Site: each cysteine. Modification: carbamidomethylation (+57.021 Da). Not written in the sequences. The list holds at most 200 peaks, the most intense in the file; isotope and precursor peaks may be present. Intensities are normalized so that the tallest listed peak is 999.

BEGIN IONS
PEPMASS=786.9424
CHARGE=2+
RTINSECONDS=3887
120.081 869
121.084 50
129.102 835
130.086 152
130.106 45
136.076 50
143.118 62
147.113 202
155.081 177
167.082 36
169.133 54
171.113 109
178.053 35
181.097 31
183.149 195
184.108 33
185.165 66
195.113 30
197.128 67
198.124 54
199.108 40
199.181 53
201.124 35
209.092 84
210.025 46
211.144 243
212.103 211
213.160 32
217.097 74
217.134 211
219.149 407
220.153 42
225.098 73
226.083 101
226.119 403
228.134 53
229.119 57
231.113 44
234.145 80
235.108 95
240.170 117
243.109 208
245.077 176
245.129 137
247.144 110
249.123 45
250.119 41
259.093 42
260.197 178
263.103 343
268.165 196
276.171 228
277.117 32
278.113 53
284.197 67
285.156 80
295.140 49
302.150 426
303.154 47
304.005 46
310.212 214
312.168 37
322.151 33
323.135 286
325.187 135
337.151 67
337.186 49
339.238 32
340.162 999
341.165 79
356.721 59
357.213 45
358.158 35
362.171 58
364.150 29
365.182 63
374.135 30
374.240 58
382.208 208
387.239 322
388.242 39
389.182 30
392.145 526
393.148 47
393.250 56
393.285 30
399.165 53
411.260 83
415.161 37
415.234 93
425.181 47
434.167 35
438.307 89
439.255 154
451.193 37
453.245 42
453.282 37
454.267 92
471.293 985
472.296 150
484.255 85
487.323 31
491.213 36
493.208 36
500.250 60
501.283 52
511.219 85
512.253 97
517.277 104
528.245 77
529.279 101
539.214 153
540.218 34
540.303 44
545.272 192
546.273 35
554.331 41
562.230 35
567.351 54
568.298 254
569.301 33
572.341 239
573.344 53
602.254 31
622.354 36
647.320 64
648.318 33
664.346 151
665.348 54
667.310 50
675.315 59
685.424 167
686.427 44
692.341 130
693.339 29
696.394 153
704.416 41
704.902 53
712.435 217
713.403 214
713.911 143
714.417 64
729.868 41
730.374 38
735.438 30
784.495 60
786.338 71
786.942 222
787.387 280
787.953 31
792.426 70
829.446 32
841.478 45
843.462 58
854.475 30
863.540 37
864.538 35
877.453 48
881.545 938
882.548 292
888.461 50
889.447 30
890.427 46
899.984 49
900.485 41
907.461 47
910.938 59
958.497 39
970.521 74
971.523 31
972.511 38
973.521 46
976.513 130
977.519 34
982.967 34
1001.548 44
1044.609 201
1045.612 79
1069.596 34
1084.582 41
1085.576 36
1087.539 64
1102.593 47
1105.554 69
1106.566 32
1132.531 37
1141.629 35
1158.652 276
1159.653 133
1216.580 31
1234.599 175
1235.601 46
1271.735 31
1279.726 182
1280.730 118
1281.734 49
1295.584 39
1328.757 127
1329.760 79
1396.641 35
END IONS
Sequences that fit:
1. FPGINYPVLTPNLK, probability 99%
Chemical formula: C76H117N17O19 | Intensity explained: 47% | Bond coverage: 13 of 13 | Protein match: Hydroxymethylglutaryl-CoA lyase, mitochondrial (HMGCL, P35914) | Taxon: Homo sapiens
Peaks accounted for:
ion	m/z
imm F	120.081
imm F iso1	121.084
y1-H2O	129.102
y1-NH3	130.086
y1-H2O iso1	130.106
imm Y	136.076
y1	147.113
a2	217.134
b2	245.129
y2	260.197
internal PGI	268.165
internal GIN	285.156
b3	302.150
b3 iso1	303.154
internal PVL	310.212
internal PNL	325.187
y3-NH3	357.213
y3	374.240
internal PGIN	382.208
a4	387.239
a4 iso1	388.242
internal PVLT	411.260
b4	415.234
y4-H2O	453.282
y4-NH3	454.267
y4	471.293
y4 iso1	472.296
a5	501.283
b5-NH3	512.253
b5	529.279
internal PGINY	545.272
internal PGINY iso1	546.273
y5-H2O	554.331
y5	572.341
y5 iso1	573.344
internal PVLTPN	622.354
a6	664.346
a6 iso1	665.348
b6-NH3	675.315
y6	685.424
y6 iso1	686.427
b6	692.341
b6 iso1	693.339
y13-NH3(2+)	704.902
y13(2+)	713.403
y13(2+) iso1	713.911
y13(2+) iso2	714.417
y7	784.495
precursor(2+)	786.942
y8-H2O	863.540
y8-H2O iso1	864.538
y8	881.545
y8 iso1	882.548
b8	888.461
b9	1001.548
y9	1044.609
y9 iso1	1045.612
b10-H2O	1084.582
b10	1102.593
y10-NH3	1141.629
y10	1158.652
y10 iso1	1159.653
y11	1271.735
y12	1328.757
y12 iso1	1329.760

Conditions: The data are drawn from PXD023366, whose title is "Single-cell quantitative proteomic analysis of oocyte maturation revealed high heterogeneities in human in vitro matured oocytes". The sample originates from Homo sapiens. Experimental condition: material: oocyte (single cell); time: germinal vesicle stage; treatment: none (immature). Digestion: trypsin. Setup: Q Exactive HF, HCD.